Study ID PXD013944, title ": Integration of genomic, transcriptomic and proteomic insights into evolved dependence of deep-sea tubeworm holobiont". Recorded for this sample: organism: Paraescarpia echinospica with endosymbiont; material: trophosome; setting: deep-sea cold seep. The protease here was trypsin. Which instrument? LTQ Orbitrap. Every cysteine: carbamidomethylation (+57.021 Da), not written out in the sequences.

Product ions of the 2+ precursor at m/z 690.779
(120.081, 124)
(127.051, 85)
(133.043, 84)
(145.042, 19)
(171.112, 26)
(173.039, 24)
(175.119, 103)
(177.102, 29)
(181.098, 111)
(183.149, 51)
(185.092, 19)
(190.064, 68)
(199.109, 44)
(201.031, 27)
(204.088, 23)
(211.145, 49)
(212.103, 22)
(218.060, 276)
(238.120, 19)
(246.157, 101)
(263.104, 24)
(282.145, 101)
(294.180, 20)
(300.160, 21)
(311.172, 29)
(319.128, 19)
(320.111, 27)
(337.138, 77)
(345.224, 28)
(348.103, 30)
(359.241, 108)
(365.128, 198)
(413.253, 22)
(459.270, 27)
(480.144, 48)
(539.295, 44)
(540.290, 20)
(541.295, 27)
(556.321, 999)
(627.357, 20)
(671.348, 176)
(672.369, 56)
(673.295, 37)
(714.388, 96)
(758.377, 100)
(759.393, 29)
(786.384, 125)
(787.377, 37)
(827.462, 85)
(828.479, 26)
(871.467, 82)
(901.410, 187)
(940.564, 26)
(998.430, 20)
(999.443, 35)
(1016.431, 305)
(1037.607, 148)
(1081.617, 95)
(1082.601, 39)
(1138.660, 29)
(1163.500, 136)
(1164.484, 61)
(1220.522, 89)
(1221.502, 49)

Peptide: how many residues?
Peptide length = 12 residues.

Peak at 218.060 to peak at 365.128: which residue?
The gap is 147.068, which matches phenylalanine (F), residue mass 147.068.

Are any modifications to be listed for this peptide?
No modification to report.

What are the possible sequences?
CGFDDDDPNVAR, probability 0.99

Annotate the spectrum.
175.119 is y1, 246.157 is y2, 345.224 is y3, 459.270 is y4, 556.321 is y5, 671.348 is y6, 901.410 is y8, 1016.431 is y9, 1163.500 is y10, 1220.522 is y11, 218.060 is b2, 365.128 is b3, 539.295 is y5-17, 133.043 is a1, 190.064 is a2, 171.112 is internal VA, 212.103 is internal PN, 263.104 is internal FD, 311.172 is internal PNV, 120.081 is Imm-F

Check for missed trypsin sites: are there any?
No site was missed.

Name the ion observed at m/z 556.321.
m/z 556.321, ion y5, the last 5 residues (PNVAR), charge 1+.

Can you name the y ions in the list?
y1, y2, y3, y4, y5, y6, y8, y9, y10 and y11.